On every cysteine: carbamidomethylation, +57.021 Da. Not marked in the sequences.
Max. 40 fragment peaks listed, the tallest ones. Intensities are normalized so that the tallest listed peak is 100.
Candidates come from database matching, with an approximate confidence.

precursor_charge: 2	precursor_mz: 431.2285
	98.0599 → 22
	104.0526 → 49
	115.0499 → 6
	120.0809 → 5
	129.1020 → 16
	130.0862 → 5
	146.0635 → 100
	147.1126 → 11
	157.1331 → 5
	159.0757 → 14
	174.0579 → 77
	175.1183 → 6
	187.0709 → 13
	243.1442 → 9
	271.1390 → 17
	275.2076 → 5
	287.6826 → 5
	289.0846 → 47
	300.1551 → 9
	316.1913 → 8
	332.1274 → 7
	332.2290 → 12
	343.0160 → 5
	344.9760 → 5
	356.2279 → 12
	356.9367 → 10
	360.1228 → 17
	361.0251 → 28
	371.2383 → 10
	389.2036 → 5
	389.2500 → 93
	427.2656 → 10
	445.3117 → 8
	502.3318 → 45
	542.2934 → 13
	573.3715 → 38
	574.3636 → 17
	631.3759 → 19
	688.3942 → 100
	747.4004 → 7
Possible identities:
* (+42.01)-MEGLLTR (75%)
* (+42.01)-MGELLTR (5%)
* none of these (20%)
What each peak is under the best match: M immonium = 104.0526 | a1 = 146.0635 | EG-CO internal = 159.0757 | b1 = 174.0579 | y1 = 175.1183 | EG internal = 187.0709 | EGL internal = 300.1551 | a3 = 332.1274 | b3 = 360.1228 | y3-H2O = 371.2383 | y3 = 389.2500 | y4 = 502.3318 | y6 = 688.3942

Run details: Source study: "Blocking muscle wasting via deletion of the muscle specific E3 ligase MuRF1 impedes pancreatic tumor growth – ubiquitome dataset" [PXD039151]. Sample organism: Mus musculus. Tibialis anterior muscles pooled per group (3-6 mice), proteins extracted and trypsin digested, diGly (K-ε-GG) peptides enriched with the PTMScan Ubiquitin Remnant Motif kit, LC-MS/MS on Orbitrap Fusion Lumos. Digest: trypsin. The fragmentation method was HCD, and the measurements were made on Orbitrap Fusion Lumos.